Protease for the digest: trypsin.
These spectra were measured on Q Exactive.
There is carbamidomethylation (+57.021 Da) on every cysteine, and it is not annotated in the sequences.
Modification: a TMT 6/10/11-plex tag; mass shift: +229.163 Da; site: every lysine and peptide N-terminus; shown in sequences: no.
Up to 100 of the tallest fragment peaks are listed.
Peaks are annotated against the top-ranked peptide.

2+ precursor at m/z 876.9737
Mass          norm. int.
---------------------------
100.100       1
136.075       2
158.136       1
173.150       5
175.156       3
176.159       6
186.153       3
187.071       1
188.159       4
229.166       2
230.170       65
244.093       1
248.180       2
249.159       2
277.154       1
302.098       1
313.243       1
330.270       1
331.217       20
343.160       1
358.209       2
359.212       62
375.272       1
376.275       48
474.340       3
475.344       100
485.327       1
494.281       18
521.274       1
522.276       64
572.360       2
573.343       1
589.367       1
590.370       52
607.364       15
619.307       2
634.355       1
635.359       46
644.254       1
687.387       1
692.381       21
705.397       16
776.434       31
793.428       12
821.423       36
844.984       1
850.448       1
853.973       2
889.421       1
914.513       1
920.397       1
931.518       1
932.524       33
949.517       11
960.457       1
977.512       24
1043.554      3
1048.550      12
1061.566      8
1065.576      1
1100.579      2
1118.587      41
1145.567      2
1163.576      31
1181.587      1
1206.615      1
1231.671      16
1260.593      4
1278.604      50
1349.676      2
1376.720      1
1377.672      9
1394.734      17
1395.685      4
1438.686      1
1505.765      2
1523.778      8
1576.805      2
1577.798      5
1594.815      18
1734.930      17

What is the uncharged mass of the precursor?
The m/z less the proton mass (1.00728), all multiplied by 2, is 1751.933 Da.

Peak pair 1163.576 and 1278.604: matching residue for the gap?
Subtraction gives 115.028, which matches the residue mass of aspartate (D) (115.027).

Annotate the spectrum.
376.275  y1 +K
475.344  y2 +V
590.370  y3 +D
705.397  y4 +D
776.434  y5 +A
932.524  y7 +GV
1061.566  y8 +E
1118.587  y9 +G
1231.671  y10 +L
1394.734  y11 +Y
359.212  b1 +E
522.276  b2 +Y
635.359  b3 +L
692.381  b4 +G
821.423  b5 +E
977.512  b7 +GV
1048.550  b8 +A
1163.576  b9 +D
1278.604  b10 +D
1377.672  b11 +V
572.360  y3-H2O
573.343  y3-NH3
687.387  y4-H2O
914.513  y7-H2O
1043.554  y8-H2O
1100.579  y9-H2O
1376.720  y11-H2O
1145.567  b9-H2O
1260.593  b10-H2O
331.217  a1
494.281  a2
607.364  a3
793.428  a5
949.517  a7
1349.676  a11
187.071  int(GE)
244.093  int(GEG)
249.159  int(YL-CO)
277.154  int(YL)
302.098  int(ADD)
343.160  int(GEGV)
136.075  immonium Y
230.170  intact tag

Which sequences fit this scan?
1. EYLGEGVADDVK, high

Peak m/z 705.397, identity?
m/z 705.397 is y4: the last 4 residues (DDVK), charge 1+.

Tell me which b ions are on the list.
b1, b2, b3, b4, b5, b7, b8, b9, b10 and b11.